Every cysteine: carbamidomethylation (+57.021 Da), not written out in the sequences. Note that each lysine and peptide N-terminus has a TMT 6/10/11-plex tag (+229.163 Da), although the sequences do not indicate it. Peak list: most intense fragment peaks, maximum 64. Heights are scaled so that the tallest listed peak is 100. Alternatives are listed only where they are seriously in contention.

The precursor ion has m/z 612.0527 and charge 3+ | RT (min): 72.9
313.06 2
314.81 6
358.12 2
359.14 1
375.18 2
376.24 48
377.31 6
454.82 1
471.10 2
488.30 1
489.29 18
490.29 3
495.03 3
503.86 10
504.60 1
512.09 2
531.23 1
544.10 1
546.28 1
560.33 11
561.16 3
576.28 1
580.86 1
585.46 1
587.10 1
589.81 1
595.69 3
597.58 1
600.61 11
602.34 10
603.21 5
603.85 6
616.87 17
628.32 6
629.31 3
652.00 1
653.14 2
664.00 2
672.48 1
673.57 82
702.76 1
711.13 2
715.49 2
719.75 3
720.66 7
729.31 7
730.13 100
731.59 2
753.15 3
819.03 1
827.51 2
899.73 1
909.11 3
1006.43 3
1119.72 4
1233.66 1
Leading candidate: SVQSDFLLIILK
Probability correct: 0.99
Modified residues: only the fixed ones; Theoretical neutral mass: 1833.1381 Da; Precursor mass error: -1.0 ppm; Backbone bonds with an ion: 5 of 11; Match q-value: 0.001; Source protein: ATP-dependent RNA helicase DHX29 (DHX29, Q7Z478); Protein positions: 708-719; Taxon: Homo sapiens; Residues whose order the peaks leave open: S1-L7
Interpreted peaks: 376.24 y1, 489.29 y2, 602.34 y3, 715.49 y4, 1006.43 b7, 503.86 b7++, 1119.72 b8, 560.33 b8++, 616.87 b9++, 673.57 b10++, 730.13 b11++, 729.31 b5-NH3, 377.31 y1 13C, 490.29 y2 13C, 603.21 y3 13C

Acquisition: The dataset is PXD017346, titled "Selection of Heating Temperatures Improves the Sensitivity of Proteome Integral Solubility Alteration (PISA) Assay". Species of origin: Homo sapiens. Recorded for this sample: material: cell line lysate. Proteins were subjected to digestion with trypsin. Instrument and fragmentation method: Orbitrap Fusion, CID. Fragment m/z values are accurate only to about 0.5.